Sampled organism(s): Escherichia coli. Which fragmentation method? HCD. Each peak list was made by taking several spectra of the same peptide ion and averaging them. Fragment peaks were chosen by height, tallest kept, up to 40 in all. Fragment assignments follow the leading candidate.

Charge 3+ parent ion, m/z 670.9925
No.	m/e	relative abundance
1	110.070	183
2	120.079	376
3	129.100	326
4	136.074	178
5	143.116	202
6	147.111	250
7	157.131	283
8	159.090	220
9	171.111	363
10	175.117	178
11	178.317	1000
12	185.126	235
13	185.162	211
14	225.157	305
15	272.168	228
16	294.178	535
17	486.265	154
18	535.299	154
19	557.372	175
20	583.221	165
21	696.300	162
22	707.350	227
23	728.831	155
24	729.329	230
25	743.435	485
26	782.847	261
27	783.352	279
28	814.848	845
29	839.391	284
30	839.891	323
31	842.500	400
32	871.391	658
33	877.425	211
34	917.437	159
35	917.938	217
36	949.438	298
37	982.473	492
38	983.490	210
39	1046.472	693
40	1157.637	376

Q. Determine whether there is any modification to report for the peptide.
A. Yes. On the peptide: oxidation on Y11 and oxidation on M14.

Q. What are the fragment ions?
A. y13^2+ (814.848) | y8 (1046.472) | y14^2+ (871.391) | y2 (294.178) | y8-CH4SO (982.473) | Imm-F (120.079) | b2 (171.111) | y1-H2O (129.100) | y14-CH4SO^2+ M+1 (839.891) | y7 (949.438) | y14-CH4SO^2+ (839.391) | y13-CH4SO^2+ M+1 (783.352) | y13-CH4SO^2+ (782.847) | y1 (147.111) | y11^2+ M+1 (729.329) | Imm-W (159.090) | y8-CH4SO M+1 (983.490) | a2 (143.116) | Imm-H (110.070) | Imm-Y (136.074) | y11^2+ (728.831)

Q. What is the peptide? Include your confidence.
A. LGVLGDWSHPY(ox)LTM(ox)DFK (0.98)

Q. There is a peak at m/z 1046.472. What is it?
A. You are looking at y8 at m/z 1046.472, which corresponds to the last 8 residues (PYLTMDFK), charge 1+.

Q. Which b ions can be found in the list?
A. b2.

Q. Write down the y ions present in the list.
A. y1, y2, y7, y8, y11, y13 and y14.